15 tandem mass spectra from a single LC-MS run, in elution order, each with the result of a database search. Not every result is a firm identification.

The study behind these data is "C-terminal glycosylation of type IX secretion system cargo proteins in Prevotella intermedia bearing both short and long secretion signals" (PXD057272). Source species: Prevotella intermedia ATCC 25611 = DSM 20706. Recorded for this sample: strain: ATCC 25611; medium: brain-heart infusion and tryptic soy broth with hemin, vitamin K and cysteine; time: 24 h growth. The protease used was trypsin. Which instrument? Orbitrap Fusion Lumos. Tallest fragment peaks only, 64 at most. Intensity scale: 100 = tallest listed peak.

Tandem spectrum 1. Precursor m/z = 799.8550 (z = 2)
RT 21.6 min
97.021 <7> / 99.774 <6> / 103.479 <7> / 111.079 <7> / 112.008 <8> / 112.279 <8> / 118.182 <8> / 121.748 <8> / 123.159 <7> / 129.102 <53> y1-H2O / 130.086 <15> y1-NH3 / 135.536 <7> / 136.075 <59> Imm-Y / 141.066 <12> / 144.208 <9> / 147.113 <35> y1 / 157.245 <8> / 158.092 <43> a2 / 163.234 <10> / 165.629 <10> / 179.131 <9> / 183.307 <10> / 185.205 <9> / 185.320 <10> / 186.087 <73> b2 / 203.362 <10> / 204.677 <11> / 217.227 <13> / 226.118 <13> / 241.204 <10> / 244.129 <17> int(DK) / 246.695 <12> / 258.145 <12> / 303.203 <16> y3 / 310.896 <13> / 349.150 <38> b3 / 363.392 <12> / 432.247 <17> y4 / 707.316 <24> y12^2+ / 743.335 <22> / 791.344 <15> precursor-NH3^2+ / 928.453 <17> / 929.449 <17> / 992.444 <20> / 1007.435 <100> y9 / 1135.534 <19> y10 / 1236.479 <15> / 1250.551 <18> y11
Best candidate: NAYDKP[Oxidation]EM[Oxidation]GEEGVK
Est. probability: 70%

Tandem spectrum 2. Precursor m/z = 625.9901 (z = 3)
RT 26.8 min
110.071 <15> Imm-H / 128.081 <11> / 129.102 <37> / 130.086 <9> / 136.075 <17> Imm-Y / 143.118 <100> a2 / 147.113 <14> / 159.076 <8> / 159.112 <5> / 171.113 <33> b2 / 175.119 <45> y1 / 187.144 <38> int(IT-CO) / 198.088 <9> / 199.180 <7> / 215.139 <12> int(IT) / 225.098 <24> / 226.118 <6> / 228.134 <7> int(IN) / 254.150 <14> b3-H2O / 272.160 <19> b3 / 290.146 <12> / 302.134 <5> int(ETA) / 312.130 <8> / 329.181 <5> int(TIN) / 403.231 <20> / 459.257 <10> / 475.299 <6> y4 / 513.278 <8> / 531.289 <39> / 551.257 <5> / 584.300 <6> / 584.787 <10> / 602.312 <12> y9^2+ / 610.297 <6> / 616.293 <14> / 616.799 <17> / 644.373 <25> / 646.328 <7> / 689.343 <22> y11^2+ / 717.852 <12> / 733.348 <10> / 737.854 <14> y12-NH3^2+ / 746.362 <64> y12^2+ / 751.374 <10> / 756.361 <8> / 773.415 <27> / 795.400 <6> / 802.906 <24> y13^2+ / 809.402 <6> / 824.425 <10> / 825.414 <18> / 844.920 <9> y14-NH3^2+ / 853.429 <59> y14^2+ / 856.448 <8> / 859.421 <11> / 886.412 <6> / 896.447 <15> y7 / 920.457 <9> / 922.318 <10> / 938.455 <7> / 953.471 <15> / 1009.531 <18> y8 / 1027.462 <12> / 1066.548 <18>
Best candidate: GITINSSH[Carbamidomethyl]IEYETAKR
Est. probability: 40%
Could also be: GITINSSHIEYETAK[Carbamidomethyl]R 20%; GITINSSHIEYE[Carbamidomethyl]TAKR 15%
The peaks do not settle the modification site.

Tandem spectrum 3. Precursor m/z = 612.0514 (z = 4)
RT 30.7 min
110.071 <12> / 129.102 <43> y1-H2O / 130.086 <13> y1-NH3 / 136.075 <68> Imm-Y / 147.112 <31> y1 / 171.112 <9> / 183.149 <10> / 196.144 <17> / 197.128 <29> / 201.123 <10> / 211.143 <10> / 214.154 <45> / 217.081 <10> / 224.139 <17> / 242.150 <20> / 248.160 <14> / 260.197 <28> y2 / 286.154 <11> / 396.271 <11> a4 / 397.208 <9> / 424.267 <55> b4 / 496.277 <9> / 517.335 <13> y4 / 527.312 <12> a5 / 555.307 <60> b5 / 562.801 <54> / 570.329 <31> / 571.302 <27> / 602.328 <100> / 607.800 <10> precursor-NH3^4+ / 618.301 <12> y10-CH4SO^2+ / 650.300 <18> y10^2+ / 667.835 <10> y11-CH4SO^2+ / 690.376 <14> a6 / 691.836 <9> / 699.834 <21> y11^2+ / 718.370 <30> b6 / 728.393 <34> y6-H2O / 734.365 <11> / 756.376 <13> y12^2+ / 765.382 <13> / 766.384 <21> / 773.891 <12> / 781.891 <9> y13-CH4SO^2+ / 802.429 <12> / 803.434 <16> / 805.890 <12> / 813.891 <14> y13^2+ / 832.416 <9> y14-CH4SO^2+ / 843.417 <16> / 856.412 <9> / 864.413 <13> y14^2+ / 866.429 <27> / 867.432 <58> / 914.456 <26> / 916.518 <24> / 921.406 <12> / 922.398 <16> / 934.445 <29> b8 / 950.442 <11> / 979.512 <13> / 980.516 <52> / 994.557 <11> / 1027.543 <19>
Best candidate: RPGLMYTDLVM[Dioxidation]KDM[Oxidation]NDKEIK
Est. probability: 85%
Explained intensity: 40% | Bonds covered: 10 of 19

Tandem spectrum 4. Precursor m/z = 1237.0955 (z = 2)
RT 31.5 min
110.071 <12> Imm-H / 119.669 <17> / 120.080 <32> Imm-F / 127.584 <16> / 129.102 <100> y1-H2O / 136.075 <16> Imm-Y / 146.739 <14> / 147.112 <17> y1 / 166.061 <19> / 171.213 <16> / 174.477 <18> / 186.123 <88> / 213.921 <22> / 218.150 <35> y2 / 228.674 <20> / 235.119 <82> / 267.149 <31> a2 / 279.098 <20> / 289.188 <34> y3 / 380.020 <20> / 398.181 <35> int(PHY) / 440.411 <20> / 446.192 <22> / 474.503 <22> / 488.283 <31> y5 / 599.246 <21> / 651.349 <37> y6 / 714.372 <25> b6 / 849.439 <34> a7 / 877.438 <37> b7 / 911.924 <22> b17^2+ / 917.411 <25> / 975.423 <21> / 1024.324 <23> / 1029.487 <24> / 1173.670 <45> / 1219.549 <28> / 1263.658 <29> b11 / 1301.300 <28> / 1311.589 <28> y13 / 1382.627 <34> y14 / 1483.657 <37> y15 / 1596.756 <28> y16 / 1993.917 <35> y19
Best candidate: FFGKPHYLTATGGN[Deamidated]NTDYAQAAK
Est. probability: 50%
Could also be: FFGKPHYLTATGGNN[Deamidated]TDYAQAAK 40%
The peaks do not settle the modification site.

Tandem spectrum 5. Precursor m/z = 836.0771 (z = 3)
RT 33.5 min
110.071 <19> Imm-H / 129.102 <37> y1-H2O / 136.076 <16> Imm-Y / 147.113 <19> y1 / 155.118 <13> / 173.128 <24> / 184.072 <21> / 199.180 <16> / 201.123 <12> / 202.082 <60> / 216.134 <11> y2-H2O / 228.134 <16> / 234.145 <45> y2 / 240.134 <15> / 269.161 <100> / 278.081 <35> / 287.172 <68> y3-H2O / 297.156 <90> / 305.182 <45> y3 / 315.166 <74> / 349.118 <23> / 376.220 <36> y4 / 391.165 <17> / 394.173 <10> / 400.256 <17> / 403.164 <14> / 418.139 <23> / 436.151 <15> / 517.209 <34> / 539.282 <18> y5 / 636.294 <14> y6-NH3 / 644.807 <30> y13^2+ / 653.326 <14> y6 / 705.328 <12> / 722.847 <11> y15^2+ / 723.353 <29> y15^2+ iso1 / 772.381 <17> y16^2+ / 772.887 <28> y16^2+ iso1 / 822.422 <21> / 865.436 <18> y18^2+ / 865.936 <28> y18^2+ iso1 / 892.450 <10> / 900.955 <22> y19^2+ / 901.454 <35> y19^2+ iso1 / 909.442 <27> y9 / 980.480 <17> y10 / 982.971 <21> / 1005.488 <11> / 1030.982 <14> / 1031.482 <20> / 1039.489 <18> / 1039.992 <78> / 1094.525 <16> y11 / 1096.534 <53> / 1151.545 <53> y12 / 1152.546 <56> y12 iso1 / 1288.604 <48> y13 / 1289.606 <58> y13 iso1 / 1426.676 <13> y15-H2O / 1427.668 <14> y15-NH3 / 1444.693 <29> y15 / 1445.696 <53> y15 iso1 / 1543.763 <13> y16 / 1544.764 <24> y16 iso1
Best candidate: SGSIIN[Deamidated]MASVVGVHGNAGQANYAASK isolated at M+2
Est. probability: 85%
Could also be: SGSIINMASVVGVHGNAGQANYAASK isolated at M+3 5%
A deamidated peptide is hard to tell from a heavier isotope of the unmodified one.
Explained intensity: 52% | Bonds covered: 15 of 25

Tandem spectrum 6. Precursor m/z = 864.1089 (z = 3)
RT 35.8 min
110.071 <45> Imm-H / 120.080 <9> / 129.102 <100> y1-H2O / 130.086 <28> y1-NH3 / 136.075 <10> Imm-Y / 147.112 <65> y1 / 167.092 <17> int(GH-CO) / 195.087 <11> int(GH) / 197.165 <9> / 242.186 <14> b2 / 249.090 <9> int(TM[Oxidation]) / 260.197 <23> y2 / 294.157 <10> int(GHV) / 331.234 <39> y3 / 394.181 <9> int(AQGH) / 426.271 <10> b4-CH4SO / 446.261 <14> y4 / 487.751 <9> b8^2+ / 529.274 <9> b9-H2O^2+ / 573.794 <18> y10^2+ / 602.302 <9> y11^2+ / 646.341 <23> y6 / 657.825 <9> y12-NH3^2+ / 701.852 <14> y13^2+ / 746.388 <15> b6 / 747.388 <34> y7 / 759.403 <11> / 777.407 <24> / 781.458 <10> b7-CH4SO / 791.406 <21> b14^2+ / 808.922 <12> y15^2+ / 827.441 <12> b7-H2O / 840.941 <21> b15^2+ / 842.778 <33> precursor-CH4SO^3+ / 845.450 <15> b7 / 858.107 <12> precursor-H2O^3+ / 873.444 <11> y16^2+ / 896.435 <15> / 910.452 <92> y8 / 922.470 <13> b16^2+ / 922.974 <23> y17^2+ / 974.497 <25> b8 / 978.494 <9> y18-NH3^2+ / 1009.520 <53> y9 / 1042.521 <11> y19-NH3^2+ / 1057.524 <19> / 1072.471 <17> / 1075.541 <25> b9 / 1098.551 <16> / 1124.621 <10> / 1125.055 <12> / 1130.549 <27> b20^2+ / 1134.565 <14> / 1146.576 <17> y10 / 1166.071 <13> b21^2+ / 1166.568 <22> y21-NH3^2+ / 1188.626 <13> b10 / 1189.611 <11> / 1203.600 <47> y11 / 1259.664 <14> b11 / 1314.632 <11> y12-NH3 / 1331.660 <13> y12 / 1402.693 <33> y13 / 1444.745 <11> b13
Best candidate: KLTM[Oxidation]QQVETIAQGHVYTGE[Methyl]DALK
Est. probability: 85%
Explained intensity: 88% | Bonds covered: 17 of 22

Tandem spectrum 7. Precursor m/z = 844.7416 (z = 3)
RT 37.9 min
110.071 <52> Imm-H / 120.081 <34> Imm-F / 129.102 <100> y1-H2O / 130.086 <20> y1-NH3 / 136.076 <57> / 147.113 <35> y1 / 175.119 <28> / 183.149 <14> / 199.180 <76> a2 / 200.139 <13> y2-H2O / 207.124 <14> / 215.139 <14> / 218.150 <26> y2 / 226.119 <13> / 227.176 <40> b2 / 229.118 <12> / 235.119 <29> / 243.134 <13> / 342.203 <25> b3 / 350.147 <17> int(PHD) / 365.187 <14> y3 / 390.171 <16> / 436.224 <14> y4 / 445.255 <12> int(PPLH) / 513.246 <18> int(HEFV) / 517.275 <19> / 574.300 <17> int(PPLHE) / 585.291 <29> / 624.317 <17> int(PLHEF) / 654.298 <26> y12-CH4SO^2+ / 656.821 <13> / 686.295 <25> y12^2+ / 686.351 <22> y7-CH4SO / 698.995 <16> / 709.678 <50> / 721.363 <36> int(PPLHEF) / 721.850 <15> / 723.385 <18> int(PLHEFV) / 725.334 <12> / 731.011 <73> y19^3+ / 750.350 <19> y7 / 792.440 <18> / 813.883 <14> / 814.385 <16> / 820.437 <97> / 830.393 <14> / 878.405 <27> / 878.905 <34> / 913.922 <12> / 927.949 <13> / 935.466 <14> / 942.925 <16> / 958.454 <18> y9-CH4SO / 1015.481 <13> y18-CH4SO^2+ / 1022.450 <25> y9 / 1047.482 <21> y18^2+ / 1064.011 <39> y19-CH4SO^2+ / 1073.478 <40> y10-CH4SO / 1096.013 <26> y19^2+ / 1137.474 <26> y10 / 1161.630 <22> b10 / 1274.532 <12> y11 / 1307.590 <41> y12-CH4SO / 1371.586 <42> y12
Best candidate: LLDPPLHEFVPHDEE[Methyl]GQEAM[Oxidation]AK
Est. probability: 45%
Could also be: LLDPPLHEFVPHDE[Methyl]EGQEAM[Oxidation]AK 45%
The peaks do not settle the modification site.

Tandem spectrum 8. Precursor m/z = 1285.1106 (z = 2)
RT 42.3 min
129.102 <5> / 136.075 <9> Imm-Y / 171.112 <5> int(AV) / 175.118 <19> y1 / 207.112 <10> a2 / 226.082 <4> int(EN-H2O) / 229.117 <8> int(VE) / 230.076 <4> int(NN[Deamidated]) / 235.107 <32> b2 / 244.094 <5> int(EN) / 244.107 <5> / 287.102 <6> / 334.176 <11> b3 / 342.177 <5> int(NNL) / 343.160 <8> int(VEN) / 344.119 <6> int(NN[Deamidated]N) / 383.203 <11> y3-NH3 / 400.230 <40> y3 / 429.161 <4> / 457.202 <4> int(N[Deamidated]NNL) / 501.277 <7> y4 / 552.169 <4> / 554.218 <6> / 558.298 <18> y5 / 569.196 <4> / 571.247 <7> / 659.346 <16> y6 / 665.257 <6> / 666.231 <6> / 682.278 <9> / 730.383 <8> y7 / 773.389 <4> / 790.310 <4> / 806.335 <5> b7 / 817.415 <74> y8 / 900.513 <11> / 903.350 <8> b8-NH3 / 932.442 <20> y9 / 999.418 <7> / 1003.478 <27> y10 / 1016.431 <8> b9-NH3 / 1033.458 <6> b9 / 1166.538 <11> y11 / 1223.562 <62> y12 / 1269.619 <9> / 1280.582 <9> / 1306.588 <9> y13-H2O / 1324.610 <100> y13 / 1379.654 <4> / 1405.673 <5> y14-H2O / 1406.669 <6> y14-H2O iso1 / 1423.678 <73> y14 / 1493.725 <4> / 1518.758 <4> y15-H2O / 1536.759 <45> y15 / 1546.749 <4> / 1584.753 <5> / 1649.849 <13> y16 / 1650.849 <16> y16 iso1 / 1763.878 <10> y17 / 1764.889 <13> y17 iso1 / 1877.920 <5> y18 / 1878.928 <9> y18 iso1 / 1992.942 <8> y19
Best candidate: YAVENN[Deamidated]NNLLVTGYADSATGTPQR
Est. probability: 35%
Could also be: YAVENNN[Deamidated]NLLVTGYADSATGTPQR 30%; YAVEN[Deamidated]NNNLLVTGYADSATGTPQR 25%
The peaks do not settle the modification site.

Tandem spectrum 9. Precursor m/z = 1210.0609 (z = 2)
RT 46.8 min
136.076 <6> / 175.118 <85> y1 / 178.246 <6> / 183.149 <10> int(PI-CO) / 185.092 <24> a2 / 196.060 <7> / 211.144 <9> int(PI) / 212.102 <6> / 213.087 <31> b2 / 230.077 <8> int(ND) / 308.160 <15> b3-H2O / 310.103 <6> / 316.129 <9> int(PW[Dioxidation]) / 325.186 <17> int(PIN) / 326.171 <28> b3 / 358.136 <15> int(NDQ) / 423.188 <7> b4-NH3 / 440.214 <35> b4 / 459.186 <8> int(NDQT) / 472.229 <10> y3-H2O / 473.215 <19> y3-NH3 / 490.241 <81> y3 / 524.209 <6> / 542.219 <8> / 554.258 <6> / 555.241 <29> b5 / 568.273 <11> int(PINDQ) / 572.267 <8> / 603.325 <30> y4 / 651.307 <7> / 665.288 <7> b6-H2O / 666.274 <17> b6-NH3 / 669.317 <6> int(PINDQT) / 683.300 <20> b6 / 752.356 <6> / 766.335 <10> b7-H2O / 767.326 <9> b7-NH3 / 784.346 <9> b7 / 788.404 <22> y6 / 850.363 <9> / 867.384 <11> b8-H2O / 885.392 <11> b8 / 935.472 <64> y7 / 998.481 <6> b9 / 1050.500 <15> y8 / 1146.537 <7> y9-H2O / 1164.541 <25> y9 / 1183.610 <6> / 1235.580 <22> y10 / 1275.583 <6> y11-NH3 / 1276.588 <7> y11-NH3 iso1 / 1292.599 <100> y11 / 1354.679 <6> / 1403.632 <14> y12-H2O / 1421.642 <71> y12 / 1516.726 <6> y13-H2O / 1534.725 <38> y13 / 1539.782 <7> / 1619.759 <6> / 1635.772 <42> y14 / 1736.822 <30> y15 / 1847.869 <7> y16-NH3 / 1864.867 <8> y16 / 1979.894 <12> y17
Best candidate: DPINDQTTLEGANDFGQLPW[Dioxidation]R
Est. probability: 90%
Explained intensity: 91% | Bonds covered: 17 of 20

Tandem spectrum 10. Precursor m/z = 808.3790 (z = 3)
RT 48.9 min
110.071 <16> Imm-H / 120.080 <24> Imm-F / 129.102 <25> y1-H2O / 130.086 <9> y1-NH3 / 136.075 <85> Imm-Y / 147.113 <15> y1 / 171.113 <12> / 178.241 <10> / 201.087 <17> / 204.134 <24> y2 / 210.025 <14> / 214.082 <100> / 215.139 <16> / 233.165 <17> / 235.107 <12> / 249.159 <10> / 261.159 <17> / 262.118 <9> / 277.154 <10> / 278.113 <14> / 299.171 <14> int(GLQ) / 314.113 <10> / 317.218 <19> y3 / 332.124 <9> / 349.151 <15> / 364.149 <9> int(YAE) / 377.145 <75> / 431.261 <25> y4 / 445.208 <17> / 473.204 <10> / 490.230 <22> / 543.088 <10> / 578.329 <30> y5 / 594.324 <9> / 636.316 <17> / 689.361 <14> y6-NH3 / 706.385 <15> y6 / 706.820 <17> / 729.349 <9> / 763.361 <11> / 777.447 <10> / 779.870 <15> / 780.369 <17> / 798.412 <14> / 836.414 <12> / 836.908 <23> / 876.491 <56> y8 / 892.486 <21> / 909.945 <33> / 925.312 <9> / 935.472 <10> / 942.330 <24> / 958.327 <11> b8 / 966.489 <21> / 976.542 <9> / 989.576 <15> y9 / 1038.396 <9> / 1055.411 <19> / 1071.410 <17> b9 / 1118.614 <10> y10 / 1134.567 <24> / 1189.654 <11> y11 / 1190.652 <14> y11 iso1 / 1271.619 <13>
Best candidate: GW[Dioxidation]DSHDNNLYAELGLQFNLGK
Est. probability: 80%

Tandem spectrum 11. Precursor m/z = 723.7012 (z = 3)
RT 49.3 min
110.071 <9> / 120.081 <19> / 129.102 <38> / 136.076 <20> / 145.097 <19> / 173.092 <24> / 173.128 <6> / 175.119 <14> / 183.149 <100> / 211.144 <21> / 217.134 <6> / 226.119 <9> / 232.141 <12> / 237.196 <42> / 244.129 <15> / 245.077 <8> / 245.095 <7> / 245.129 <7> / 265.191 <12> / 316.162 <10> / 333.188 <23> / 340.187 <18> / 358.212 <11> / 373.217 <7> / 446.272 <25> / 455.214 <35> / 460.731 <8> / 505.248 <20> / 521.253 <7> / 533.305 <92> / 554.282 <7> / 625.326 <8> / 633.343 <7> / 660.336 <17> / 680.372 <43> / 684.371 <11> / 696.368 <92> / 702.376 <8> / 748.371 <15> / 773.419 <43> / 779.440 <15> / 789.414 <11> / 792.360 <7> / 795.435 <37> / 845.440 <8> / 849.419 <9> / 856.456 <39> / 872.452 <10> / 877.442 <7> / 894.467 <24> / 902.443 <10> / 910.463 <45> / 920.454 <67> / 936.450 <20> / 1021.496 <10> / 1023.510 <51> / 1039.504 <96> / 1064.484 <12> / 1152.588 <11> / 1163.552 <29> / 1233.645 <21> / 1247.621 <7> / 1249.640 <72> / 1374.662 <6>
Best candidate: unknown

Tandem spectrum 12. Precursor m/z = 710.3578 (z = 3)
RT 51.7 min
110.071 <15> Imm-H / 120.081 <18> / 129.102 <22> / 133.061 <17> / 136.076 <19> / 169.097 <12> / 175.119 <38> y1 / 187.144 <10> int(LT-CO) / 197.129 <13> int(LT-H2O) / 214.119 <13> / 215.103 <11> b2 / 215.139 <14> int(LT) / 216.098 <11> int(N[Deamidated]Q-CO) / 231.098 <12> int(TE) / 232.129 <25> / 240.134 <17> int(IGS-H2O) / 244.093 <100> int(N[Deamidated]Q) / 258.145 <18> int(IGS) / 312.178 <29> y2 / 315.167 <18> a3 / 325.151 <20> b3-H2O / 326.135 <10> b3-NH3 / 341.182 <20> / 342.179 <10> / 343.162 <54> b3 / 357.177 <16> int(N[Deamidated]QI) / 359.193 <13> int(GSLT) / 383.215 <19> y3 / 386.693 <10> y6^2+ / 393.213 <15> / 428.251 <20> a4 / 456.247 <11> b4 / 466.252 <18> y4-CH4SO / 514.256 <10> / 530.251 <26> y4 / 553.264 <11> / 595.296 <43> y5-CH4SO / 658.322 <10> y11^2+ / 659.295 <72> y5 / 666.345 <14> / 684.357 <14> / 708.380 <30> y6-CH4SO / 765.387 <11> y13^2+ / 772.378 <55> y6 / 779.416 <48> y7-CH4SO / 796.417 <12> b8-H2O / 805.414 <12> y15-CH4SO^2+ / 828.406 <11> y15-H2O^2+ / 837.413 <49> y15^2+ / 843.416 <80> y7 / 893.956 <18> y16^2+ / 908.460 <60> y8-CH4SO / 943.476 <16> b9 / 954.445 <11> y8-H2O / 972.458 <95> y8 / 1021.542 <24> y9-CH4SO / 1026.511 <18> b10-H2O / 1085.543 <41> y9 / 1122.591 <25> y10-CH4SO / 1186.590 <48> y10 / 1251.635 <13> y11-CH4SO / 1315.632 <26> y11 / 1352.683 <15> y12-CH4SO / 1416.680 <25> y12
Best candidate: VN[Deamidated]QIGSLTETLEAIEM[Oxidation]AHR
Est. probability: 65%
Could also be: VNQ[Deamidated]IGSLTETLEAIEM[Oxidation]AHR 30%
The peaks do not settle the modification site.

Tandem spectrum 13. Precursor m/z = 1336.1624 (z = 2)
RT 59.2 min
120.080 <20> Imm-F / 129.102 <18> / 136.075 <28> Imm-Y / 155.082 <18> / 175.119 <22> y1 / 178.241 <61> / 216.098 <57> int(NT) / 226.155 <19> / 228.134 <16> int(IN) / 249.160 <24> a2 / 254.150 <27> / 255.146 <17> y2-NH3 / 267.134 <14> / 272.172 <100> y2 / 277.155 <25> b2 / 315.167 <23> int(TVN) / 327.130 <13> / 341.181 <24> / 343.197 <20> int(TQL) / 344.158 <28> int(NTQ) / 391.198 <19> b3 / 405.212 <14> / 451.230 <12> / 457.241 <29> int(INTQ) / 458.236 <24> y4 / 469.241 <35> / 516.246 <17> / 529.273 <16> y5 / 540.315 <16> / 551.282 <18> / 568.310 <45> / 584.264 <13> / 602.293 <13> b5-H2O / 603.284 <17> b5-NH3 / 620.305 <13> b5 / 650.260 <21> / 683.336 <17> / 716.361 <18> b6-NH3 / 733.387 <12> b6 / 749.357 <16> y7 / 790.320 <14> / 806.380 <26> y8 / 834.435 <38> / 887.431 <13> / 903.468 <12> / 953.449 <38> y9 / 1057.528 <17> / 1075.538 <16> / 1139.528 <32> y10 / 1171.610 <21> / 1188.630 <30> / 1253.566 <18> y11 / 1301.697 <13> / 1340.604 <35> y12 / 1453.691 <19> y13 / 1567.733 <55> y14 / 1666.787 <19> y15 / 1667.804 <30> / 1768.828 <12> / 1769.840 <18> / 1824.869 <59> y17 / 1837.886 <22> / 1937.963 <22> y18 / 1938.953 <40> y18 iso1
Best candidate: YINTQLLGTVNLSNWFGGYAGEPR isolated at M+1
Est. probability: 50%

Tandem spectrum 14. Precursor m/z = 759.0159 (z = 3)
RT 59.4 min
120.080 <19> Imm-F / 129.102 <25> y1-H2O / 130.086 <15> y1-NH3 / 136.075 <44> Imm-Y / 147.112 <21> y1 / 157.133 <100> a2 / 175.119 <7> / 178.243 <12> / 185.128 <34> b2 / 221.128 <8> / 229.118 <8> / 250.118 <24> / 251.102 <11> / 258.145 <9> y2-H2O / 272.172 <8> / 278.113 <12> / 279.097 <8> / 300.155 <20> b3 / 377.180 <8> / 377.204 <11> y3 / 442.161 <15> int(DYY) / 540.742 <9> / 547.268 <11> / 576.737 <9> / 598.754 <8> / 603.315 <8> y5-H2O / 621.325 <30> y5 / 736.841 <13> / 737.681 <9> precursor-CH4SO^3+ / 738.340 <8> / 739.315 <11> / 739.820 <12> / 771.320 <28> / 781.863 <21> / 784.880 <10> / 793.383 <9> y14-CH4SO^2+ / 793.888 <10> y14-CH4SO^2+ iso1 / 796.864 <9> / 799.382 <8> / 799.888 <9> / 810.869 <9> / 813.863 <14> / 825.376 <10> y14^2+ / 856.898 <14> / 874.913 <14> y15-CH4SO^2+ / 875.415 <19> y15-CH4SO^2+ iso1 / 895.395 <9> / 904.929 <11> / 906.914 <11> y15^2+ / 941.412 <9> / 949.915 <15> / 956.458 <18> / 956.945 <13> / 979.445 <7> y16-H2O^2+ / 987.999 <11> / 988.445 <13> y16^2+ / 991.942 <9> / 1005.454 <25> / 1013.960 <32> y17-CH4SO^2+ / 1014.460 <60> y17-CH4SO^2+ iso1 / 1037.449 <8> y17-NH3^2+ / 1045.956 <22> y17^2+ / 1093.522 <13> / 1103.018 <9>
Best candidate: ALDYYLLM[Oxidation]DAFGNIPFTEK with a calcium ion in place of two protons (+37.947 Da) (unlocalised)
Est. probability: 40%

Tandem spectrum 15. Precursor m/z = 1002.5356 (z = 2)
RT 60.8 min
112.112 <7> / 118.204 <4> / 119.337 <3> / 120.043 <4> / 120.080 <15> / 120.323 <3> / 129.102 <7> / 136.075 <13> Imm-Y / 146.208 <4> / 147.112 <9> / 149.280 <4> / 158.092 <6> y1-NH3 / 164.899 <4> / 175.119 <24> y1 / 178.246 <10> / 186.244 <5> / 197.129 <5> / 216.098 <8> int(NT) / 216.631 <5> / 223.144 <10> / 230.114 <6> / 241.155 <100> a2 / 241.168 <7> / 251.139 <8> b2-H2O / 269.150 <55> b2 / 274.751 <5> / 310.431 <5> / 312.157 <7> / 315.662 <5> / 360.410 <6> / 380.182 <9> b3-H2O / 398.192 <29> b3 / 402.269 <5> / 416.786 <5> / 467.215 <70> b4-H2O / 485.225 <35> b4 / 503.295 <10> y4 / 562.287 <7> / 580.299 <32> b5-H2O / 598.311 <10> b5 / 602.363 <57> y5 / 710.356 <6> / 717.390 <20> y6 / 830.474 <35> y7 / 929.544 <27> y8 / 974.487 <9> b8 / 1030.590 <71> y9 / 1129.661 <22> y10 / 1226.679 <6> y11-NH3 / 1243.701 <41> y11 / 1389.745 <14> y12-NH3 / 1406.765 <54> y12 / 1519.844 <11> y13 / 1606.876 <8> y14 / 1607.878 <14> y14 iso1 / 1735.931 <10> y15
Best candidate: [Delta:H(2)C(2)]-EIESLYNVTVLDVNTIR
Est. probability: 80%